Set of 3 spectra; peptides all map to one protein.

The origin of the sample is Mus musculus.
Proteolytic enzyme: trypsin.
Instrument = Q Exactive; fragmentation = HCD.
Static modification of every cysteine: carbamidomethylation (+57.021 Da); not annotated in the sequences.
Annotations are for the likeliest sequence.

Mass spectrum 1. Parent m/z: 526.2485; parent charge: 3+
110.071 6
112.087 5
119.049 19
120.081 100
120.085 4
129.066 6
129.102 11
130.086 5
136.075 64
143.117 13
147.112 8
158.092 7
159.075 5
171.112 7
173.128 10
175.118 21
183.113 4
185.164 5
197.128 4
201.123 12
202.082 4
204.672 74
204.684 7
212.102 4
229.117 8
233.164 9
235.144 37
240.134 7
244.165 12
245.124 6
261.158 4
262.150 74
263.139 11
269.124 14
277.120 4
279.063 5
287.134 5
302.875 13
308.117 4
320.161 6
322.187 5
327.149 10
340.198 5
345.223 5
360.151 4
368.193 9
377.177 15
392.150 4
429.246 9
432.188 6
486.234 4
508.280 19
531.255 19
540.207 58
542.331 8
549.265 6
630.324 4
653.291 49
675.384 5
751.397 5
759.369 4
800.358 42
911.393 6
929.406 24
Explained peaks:
- 175.118: y1 +R
- 262.150: y2 +S
- 377.177: y3 +D
- 540.207: y4 +M[Dioxidation]
- 653.291: y5 +I
- 327.149: y5++
- 800.358: y6 +F
- 929.406: y7 +E
- 263.139: b2 +YV
- 320.161: b3 +G
- 549.265: b6 +AGT
- 158.092: y1-NH3
- 360.151: y3-NH3
- 911.393: y7-H2O
- 531.255: b6-H2O
- 630.324: b7-H2O
- 759.369: b8-H2O
- 235.144: a2
- 129.066: GA internal
- 159.075: GT internal
- 173.128: TV-CO internal
- 183.113: TV-H2O internal
- 201.123: TV internal
- 229.117: VE internal
- 233.164: FI-CO internal
- 261.158: FI internal
- 277.120: EF internal
- 279.063: M[Dioxidation]D internal
- 287.134: GAGT internal
- 392.150: IM[Dioxidation]D internal
- 112.087: immonium R-NH3
- 120.081: immonium F
- 136.075: immonium Y
Peptide candidates:
  YVGAGTVEFIM[Dioxidation]DSR	strong

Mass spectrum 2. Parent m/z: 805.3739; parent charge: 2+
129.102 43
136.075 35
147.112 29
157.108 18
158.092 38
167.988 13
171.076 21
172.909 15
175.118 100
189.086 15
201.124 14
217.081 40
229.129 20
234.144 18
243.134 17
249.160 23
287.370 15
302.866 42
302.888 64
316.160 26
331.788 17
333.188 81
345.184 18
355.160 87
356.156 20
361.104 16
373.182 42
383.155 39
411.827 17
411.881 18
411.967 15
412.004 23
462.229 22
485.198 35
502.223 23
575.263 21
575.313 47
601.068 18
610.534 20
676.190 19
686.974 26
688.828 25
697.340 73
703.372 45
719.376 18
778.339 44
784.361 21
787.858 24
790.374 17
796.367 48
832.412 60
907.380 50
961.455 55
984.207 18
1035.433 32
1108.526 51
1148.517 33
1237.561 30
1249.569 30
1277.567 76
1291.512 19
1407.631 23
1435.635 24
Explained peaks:
- 175.118: y1 +R
- 333.188: y3 +SA
- 462.229: y4 +E
- 575.313: y5 +L
- 703.372: y6 +Q
- 832.412: y7 +E
- 961.455: y8 +Q[Deamidated]
- 1108.526: y9 +F
- 1237.561: y10 +E
- 697.340: y11++ +R
- 217.081: b2 +SE
- 373.182: b3 +R
- 502.223: b4 +E
- 778.339: b6 +FQ[Deamidated]
- 907.380: b7 +E
- 1035.433: b8 +Q
- 1148.517: b9 +L
- 1277.567: b10 +E
- 1435.635: b12 +SA
- 157.108: y1-H2O
- 158.092: y1-NH3
- 229.129: y2-NH3
- 316.160: y3-NH3
- 688.828: y11-NH3++
- 356.156: b3-NH3
- 485.198: b4-NH3
- 189.086: a2
- 345.184: a3
- 1249.569: a10
- 1407.631: a12
- 796.367: precursor-H2O++
- 243.134: LE internal
Peptide candidates:
  SEREFQ[Deamidated]EQLESAR	very strong

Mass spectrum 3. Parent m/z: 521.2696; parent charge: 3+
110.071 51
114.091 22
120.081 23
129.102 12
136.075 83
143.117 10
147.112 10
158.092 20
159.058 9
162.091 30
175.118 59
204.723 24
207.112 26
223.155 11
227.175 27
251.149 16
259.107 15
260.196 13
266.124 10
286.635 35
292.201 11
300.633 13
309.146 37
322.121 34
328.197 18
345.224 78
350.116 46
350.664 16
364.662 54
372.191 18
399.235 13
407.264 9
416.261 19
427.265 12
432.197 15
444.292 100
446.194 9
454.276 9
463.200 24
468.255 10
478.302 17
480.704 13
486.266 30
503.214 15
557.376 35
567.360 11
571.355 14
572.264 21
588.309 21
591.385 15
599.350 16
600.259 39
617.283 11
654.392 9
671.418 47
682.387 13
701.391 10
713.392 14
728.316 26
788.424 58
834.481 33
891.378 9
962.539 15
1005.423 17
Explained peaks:
- 175.118: y1 +R
- 345.224: y3 +GL
- 444.292: y4 +V
- 557.376: y5 +I
- 671.418: y6 +N
- 834.481: y7 +Y
- 962.539: y8 +Q
- 350.116: b2 +[Delta:H(2)C(2)]-YC
- 463.200: b3 +L
- 600.259: b4 +H
- 300.633: b4++
- 728.316: b5 +Q
- 364.662: b5++
- 891.378: b6 +Y
- 446.194: b6++
- 1005.423: b7 +N
- 503.214: b7++
- 158.092: y1-NH3
- 328.197: y3-NH3
- 427.265: y4-NH3
- 654.392: y6-NH3
- 162.091: a1
- 322.121: a2
- 572.264: a4
- 223.155: LH-CO internal
- 251.149: LH internal
- 266.124: HQ internal
- 110.071: immonium H
- 136.075: immonium Y
Peptide candidates:
  [Delta:H(2)C(2)]-YCLHQYNIVGLR	strong

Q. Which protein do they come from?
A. Methylcrotonoyl-CoA carboxylase subunit alpha, mitochondrial (Mccc1, Q99MR8).

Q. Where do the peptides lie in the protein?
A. SEREFQEQLESAR (216-228), YVGAGTVEFIMDSR (311-324), YCLHQYNIVGLR (449-460).

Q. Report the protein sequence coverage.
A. Coverage = 39/717 residues = 5%.